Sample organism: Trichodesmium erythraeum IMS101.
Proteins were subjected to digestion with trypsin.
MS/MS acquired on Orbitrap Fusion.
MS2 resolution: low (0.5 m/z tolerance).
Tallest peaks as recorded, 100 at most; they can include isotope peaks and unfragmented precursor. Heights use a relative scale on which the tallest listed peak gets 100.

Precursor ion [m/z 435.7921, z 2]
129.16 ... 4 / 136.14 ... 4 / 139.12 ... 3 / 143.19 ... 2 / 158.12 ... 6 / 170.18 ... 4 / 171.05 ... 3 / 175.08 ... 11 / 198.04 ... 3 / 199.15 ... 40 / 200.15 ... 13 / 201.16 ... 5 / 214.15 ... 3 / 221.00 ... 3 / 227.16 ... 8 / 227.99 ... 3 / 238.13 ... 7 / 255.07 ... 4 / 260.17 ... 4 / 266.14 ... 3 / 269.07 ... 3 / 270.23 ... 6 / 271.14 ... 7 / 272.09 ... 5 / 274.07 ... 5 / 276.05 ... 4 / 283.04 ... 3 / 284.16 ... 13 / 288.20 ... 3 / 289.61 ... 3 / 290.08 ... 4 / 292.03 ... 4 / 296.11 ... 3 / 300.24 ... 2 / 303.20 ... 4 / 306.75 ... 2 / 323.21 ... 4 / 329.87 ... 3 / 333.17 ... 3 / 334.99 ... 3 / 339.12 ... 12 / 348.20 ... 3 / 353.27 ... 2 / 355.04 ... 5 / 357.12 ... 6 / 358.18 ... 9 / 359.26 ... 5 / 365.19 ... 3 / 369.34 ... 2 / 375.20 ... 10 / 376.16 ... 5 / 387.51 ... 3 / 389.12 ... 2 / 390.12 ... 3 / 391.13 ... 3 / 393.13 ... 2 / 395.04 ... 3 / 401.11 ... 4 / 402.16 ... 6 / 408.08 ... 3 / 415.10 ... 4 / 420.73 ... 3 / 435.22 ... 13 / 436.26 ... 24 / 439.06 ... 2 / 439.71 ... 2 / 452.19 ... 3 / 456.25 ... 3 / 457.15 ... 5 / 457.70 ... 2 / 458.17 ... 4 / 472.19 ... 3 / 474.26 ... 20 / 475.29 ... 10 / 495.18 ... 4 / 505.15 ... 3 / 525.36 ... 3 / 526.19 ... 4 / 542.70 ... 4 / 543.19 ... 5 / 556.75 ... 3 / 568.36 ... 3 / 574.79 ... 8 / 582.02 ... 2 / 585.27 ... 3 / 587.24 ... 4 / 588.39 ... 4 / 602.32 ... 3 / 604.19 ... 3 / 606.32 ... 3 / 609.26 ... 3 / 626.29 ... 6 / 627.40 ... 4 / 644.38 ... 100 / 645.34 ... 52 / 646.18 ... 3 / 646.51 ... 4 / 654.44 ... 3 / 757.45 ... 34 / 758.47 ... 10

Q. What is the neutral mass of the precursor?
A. Evaluating 2 × (m/z − 1.00728) gives 869.570 Da.

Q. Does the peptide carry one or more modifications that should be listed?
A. No, none to report.

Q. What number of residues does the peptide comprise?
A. Its length is 8 residues.

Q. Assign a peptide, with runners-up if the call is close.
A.
1. LLGLVSLR (secure, 99%)

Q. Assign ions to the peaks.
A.
ion	m/z
y1	175.08
y2	288.20
y3	375.20
y4	474.26
y6	644.38
y7	757.45
b2	227.16
b3	284.16
y3-NH3	358.18
y4-H2O	456.25
b3-H2O	266.14
a2	199.15
y6 iso1	645.34
y7 iso1	758.47